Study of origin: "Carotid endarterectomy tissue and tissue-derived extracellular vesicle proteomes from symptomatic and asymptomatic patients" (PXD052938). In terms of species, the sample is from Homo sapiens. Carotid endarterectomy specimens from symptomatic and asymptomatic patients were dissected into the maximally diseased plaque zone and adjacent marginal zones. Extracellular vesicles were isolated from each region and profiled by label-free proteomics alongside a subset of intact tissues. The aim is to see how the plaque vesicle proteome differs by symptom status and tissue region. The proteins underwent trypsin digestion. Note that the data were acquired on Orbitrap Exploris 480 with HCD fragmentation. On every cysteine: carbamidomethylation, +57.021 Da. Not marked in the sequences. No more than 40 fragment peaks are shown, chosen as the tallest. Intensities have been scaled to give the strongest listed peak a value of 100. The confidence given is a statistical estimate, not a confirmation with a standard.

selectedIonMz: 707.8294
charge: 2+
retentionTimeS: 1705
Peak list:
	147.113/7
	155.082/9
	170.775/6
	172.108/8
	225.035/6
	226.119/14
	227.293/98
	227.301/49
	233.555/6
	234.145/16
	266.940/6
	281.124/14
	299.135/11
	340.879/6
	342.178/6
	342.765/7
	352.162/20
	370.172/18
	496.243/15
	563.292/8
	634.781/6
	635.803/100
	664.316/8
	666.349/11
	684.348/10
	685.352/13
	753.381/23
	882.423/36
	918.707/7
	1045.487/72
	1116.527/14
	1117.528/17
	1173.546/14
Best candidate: SGPGAYESGIM[+31.9898]VSK, 85%
Calculated mass: 1413.6446 Da | Matched intensity: 65% | Backbone bonds with an ion: 11 of 13
Peak annotations:
y12++: 635.80
y9+: 1045.49
y8+: 882.42
y7+: 753.38
b5-H2O+: 352.16
b5+: 370.17
y10+ isotope: 1117.53
y2+: 234.15
y4+: 496.24
int. PGA: 226.12
y11+: 1173.55
y10+: 1116.53
b4-H2O+: 281.12
y6+: 666.35
b4+: 299.14
int. GP: 155.08
y13++: 664.32
y1+: 147.11
a5+: 342.18